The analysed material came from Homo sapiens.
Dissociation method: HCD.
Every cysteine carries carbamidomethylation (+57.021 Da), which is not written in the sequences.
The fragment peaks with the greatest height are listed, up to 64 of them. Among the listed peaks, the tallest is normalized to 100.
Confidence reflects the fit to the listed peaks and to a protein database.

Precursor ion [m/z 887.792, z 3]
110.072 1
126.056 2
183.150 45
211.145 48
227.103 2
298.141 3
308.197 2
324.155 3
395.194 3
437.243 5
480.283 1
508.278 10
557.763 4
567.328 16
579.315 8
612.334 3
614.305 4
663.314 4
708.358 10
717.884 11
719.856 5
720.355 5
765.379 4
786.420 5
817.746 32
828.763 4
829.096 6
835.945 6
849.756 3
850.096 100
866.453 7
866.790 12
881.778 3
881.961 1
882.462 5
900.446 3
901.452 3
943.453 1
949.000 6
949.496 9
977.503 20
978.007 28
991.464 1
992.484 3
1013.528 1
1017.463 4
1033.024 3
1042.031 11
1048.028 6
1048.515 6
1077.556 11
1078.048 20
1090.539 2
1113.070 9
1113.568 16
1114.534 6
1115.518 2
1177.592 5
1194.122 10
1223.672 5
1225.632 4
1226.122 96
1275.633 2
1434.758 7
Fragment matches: y5 567.33 | y7 +WM[Oxidation] 900.45 | y8 +L 1013.53 | y10 +PL 1223.67 | y10^2+ 612.33 | y12 +PN 1434.76 | y12^2+ 717.88 | y13^2+ +H 786.42 | y14^2+ +V 835.95 | y16^2+ +PE 949.00 | y17^2+ +G 977.50 | y18^2+ +E 1042.03 | y19^2+ +A 1077.56 | y20^2+ +A 1113.07 | y21^2+ +E 1177.59 | y22^2+ +P 1226.12 | y22^3+ 817.75 | y23^3+ +P 850.10 | b2 +LP 211.15 | b3 +P 308.20 | b4 +E 437.24 | b5 +A 508.28 | b6 +A 579.32 | b7 +E 708.36 | b8 +G 765.38 | b10 +PE 991.46 | b11 +V 1090.54 | b12^2+ +H 614.31 | b14^2+ +PN 719.86 | b19^2+ 1048.03 | y18-H2O^2+ 1033.02 | y22-CH4SO^2+ 1194.12 | a2 183.15 | a5 480.28 | prec-CH4SO^3+ 866.45 | prec-H2O^3+ 881.78 | int PE 227.10 | int PEA 298.14 | int PPE 324.16 | int PPEA 395.19 | H immonium 110.07 | b14^2+ isotope 720.36 | prec-CH4SO^3+ isotope 866.79 | y16^2+ isotope 949.50 | y17^2+ isotope 978.01 | y19^2+ isotope 1078.05 | y20^2+ isotope 1113.57
Likeliest peptide: LPPEAAEGPEVHPNPLLWM[Oxidation]PPPTR [near certain]
Elemental formula: C122H185N31O34S
Protein: Coiled-coil domain-containing protein 120 (CCDC120, Q96HB5)
Taxon: Homo sapiens